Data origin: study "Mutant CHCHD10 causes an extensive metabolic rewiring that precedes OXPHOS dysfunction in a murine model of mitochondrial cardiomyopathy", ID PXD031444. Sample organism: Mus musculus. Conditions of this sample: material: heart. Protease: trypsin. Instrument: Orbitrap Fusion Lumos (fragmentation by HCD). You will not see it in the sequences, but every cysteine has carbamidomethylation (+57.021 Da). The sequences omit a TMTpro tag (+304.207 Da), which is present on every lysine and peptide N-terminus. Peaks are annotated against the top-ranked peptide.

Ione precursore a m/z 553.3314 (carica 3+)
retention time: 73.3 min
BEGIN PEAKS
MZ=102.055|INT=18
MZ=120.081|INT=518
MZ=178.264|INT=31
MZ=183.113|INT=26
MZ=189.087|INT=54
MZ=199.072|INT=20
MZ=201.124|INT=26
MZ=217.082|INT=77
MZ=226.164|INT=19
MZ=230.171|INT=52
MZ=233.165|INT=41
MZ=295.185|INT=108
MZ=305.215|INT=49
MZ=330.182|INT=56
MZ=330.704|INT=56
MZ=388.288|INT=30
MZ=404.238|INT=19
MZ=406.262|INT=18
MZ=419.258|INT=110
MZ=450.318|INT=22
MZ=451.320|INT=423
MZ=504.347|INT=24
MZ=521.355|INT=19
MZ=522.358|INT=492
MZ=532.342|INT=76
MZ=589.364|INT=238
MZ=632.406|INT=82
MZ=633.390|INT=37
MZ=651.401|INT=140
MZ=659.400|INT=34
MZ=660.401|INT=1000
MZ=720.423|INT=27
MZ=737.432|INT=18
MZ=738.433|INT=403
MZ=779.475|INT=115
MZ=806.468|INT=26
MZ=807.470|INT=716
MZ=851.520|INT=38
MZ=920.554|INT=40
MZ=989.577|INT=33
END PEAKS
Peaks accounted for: y1 +K = 451.320, y1^2+ = 226.164, y2 +A = 522.358, y3 +E = 651.401, y4 +S = 738.433, y5 +I = 851.520, b1 +N = 419.258, b2 +I = 532.342, b3 +G = 589.364, b4 +A = 660.401, b5 +F = 807.470, b6 +I = 920.554, y3-H2O = 633.390, y4-H2O = 720.423, b7-H2O = 989.577, a2 = 504.347, a4 = 632.406, a5 = 779.475, int(IS-H2O) = 183.113, int(SE-CO) = 189.087, int(SE-H2O) = 199.072, int(IS) = 201.124, int(SE) = 217.082, immonium E = 102.055, immonium F = 120.081, whole tag = 305.215
Matches:
1. NIGAFISEAK (0.99)
Mods: only the fixed ones | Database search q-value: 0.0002 | From protein: Nebulette (Nebl, Q0II04)